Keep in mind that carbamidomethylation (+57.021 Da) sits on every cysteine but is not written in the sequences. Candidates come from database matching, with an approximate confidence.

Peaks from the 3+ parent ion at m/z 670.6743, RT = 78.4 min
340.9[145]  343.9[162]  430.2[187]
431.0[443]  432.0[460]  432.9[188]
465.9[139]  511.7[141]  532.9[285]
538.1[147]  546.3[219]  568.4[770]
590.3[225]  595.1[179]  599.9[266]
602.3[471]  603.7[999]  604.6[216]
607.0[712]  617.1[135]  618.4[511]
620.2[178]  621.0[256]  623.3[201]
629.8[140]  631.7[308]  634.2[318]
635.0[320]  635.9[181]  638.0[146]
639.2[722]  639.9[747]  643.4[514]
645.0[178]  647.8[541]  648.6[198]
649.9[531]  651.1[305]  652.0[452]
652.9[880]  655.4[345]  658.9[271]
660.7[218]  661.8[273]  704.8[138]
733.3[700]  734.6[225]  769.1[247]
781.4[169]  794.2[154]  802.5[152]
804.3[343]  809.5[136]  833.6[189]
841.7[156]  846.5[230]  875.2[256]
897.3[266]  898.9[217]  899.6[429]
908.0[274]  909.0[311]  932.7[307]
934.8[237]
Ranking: {"AAAPNDHPTFIAAMADVVAK": 0.99}
Calculated mass: 2009.0040 Da | Intensity explained: 25% | Bonds covered: 6 of 19 | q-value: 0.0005 | From protein: Ferrochelatase (PIBRA_LOCUS9452, A0A9P0XED3) | Protein positions: 329-348 | Stretches of unproven order: P4-F10, I11-A12, A15-A19
Matched peaks: 603.7 = b12++, 568.4 = y11++ or b11++, 639.2 = b13++, 733.3 = y7, 602.3 = y6, 804.3 = y8, 932.7 = b19++, 875.2 = b9 or y9, 898.9 = y17++, 511.7 = b10++, 704.8 = b14++

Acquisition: The biological material was derived from Pieris rapae rapae. The study characterizes the sperm proteome of the Cabbage White butterfly, comparing fertilizing eupyrene sperm with anucleate apyrene sperm. Sperm morphs were separated by panning from wild-caught adult males, pooled three males per biological replicate (six per morph), and analyzed label-free with technical replicates. Experimental condition: health: wild-caught adult male. Proteins were proteolysed with trypsin. The peptide ions were fragmented by CID; the mass spectrometer was Orbitrap Fusion Lumos. Fragment tolerance: 0.5 m/z.